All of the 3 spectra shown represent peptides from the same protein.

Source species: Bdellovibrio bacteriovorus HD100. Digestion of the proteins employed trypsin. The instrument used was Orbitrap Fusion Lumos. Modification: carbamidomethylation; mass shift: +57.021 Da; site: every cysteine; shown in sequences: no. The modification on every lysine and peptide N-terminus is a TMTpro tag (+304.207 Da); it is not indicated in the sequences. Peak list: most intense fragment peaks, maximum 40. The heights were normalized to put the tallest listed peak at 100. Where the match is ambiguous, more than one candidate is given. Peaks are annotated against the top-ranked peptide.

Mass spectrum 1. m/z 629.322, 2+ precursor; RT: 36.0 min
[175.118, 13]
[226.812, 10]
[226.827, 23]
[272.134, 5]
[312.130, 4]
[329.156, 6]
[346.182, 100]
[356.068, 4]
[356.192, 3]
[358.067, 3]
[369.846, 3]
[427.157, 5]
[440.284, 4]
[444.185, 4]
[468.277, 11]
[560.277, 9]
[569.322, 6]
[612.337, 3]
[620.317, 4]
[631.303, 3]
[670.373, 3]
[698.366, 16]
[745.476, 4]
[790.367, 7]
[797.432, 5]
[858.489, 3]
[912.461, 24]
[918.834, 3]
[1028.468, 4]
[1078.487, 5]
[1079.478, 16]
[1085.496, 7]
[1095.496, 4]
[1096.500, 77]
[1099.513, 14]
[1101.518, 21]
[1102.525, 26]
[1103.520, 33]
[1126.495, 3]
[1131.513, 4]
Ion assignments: 175.118 y1, 272.134 y2-NH3, 329.156 y3-NH3, 346.182 y3, 440.284 a1, 444.185 y4-NH3, 468.277 b1, 560.277 y5, 569.322 b2, 620.317 p-H2O 2+, 670.373 a3, 698.366 b3, 790.367 y7, 797.432 b4, 912.461 b5
Assignment: YTEVDGNR [almost certain]

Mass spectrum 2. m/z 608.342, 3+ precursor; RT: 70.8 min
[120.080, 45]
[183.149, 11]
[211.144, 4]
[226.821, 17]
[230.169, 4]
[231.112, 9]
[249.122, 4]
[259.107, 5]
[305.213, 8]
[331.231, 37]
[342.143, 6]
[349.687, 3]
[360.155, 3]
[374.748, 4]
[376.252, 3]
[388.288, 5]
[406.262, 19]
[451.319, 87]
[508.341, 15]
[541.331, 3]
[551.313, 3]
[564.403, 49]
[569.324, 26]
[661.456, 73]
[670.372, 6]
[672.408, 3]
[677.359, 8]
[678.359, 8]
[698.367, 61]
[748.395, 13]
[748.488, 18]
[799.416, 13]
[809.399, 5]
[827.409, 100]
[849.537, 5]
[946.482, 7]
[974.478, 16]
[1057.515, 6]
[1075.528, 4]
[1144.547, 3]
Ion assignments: 120.080 immonium F, 183.149 PL-CO internal, 211.144 PL internal, 231.112 FT-H2O internal, 249.122 FT internal, 305.213 whole tag, 331.231 y3 2+, 374.748 y4 2+, 406.262 b1, 451.319 y1, 541.331 a2, 551.313 b2-H2O, 564.403 y2, 569.324 b2, 661.456 y3, 670.372 a3, 698.367 b3, 748.488 y4, 799.416 a4, 809.399 b4-H2O, 827.409 b4, 849.537 y5, 946.482 a5, 974.478 b5, 1057.515 b6-H2O, 1075.528 b6, 1144.547 b7-H2O
Assignment: TYEEFTSPLK [almost certain]

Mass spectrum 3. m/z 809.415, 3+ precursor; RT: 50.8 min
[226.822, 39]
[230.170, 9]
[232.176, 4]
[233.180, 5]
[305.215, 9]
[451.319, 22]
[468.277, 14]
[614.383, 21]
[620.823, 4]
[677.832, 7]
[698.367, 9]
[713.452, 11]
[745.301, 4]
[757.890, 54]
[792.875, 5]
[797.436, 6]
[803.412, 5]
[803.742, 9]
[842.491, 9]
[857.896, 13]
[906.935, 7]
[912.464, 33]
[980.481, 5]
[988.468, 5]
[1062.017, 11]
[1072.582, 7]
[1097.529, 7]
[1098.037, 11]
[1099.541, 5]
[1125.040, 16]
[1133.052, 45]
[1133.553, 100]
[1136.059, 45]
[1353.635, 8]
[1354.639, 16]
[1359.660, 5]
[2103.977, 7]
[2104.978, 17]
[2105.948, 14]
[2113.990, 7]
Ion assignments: 305.215 whole tag, 451.319 y1, 468.277 b1, 614.383 y2, 677.832 b9 2+, 698.367 b3, 713.452 y3, 757.890 y10 2+, 792.875 b11 2+, 797.436 b4, 803.412 p-H2O 3+, 803.742 p-NH3 3+, 842.491 y4, 906.935 b13 2+, 912.464 b5, 988.468 b14 2+, 1072.582 y6
Assignment: YTEVDGNRDTEEVYK [almost certain]

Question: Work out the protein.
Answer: Adenylate kinase (adk, P61115).

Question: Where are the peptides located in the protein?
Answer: TYEEFTSPLK (172-181), YTEVDGNR (190-197), YTEVDGNRDTEEVYK (190-204).

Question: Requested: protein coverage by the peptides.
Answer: Covered residues: 25/211 (12%).